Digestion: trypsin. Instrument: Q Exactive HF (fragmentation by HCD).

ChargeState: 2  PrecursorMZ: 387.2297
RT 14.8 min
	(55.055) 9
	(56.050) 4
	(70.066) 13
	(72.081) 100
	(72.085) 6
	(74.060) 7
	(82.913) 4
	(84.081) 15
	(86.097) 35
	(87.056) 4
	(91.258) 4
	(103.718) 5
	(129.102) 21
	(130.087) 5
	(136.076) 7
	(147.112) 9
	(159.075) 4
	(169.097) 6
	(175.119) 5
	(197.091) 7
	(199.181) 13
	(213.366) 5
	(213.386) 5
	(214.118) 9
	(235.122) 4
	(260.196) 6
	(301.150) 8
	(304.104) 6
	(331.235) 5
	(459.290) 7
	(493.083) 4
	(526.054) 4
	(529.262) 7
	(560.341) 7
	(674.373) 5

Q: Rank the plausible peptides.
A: VNTGAALK, 0.99

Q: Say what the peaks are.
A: 72.081 (V immonium) | 86.097 (L/I immonium) | 129.102 (y1-H2O) | 84.081 (K-NH3 immonium) | 147.112 (y1) | 214.118 (b2) | 301.150 (int. TGAA) | 560.341 (y6) | 197.091 (b2-NH3) | 74.060 (T immonium) | 459.290 (y5) | 260.196 (y2) | 130.087 (y1-NH3) | 331.235 (y3) | 674.373 (y7) | 159.075 (int. TG) | 87.056 (N immonium)